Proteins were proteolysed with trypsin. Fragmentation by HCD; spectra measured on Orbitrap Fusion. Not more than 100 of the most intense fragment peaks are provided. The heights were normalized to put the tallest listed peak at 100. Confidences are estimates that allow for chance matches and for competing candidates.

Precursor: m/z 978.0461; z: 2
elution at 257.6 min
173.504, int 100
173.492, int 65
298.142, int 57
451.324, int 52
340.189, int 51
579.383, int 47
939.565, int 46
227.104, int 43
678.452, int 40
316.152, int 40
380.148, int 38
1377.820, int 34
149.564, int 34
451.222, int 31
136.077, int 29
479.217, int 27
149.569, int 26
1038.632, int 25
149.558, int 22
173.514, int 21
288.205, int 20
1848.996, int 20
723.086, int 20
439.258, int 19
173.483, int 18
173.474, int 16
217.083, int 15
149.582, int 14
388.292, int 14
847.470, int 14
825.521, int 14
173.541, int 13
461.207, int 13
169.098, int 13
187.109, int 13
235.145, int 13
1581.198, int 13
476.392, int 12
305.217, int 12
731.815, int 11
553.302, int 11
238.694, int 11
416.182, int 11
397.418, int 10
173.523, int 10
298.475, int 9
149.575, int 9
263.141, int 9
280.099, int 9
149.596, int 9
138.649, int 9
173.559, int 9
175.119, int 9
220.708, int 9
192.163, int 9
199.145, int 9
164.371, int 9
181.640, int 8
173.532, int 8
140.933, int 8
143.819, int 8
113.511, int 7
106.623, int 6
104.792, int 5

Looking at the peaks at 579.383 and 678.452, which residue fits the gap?
Observed difference: 99.069. Matching residue: valine (V). Residue mass: 99.068.

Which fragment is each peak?
451.324  y1
579.383  y2
678.452  y3
825.521  y4
939.565  y5
1038.632  y6
1377.820  y9
187.109  b2
316.152  b3
479.217  b4
169.098  b2-H2O
298.142  b3-H2O
461.207  b4-H2O
451.222  a4
340.189  int(PEI)
380.148  int(SEY)
439.258  int(VPEI)
553.302  int(PEIVN)
136.077  immonium Y
305.217  intact tag

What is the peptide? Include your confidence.
VSEYVPEIVNFVQK(tmtpro) [99%]

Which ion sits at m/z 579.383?
The ion y2 gives the peak at m/z 579.383; it corresponds to the last 2 residues (QK), charge 1+.